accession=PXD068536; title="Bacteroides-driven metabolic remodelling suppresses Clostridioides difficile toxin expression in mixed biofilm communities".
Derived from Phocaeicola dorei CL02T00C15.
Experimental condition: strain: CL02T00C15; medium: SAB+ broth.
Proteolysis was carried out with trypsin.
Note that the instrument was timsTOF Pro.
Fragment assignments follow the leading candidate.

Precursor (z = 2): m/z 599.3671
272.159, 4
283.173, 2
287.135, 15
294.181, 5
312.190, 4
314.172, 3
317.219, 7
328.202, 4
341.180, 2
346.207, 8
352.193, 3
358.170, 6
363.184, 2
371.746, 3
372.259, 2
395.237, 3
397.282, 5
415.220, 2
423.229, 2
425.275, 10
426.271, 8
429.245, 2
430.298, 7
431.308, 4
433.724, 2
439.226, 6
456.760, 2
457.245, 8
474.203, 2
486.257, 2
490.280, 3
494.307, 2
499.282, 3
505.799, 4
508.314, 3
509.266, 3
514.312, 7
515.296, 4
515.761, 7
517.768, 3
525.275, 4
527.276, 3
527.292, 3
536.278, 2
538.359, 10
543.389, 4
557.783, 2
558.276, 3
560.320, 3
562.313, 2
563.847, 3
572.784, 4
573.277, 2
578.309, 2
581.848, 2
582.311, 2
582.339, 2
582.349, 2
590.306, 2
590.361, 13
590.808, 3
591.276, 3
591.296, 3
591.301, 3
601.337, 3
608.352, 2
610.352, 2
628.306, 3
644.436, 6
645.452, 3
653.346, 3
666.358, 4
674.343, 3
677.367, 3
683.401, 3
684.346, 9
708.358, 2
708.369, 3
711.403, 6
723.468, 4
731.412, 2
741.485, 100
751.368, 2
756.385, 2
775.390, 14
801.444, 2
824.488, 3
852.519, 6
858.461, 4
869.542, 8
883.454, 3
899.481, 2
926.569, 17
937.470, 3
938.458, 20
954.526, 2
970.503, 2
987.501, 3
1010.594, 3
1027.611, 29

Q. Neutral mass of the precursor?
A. 1196.720 Da = 2 × (m/z − 1.00728).

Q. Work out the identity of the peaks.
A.
- 317.22: y3
- 430.30: y4
- 543.39: y5
- 644.44: y6
- 741.49: y7
- 869.54: y8
- 926.57: y9
- 1027.61: y10
- 514.31: y10++
- 563.85: y11++
- 272.16: b3
- 457.25: b5
- 723.47: y7-H2O
- 852.52: y8-NH3
- 426.27: y8-H2O++
- 1010.59: y10-NH3
- 505.80: y10-NH3++
- 439.23: b5-H2O
- 536.28: b6-H2O
- 429.25: a5
- 590.36: precursor-H2O++
- 287.14: TGQ internal
- 294.18: PTL-H2O internal
- 312.19: PTL internal
- 397.28: LIIG internal
- 425.28: PTLI internal
- 538.36: PTLII internal

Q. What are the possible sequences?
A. AVTGQPTLIIGK
Certainty: 99%

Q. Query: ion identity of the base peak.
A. What appears at m/z 741.485 is y7, namely the last 7 residues (PTLIIGK), charge 1+.